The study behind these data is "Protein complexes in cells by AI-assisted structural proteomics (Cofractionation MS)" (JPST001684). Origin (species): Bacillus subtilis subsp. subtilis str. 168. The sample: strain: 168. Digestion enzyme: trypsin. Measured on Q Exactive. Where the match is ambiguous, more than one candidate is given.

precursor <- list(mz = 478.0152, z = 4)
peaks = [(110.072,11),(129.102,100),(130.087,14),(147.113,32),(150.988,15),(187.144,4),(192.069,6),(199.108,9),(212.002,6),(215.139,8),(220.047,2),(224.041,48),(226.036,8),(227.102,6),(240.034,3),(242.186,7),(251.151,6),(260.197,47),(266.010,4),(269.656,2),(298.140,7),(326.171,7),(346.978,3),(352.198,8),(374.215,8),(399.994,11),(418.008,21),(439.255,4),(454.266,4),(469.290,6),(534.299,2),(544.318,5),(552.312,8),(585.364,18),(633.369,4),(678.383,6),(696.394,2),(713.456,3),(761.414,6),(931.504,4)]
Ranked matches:
1) TLHISVTPEAVKDENKK | 90%
Monoisotopic mass: 1908.0316 Da | Precursor mass error: +0.0 ppm | Intensity explained: 43% | Backbone bonds with an ion: 5 of 16 | Measured neutral mass: 1908.032 Da | Stretches of unproven order: T1-L2, I4-S5, V6-V11, K12-K16
Assigned peaks: {"147.113": "y1", "761.414": "y6", "215.139": "b2", "352.198": "b3", "552.312": "b5", "129.102": "y1-18", "130.087": "y1-17", "534.299": "b5-18", "633.369": "b6-18", "187.144": "a2", "298.140": "internal-PEA", "110.072": "H immonium"}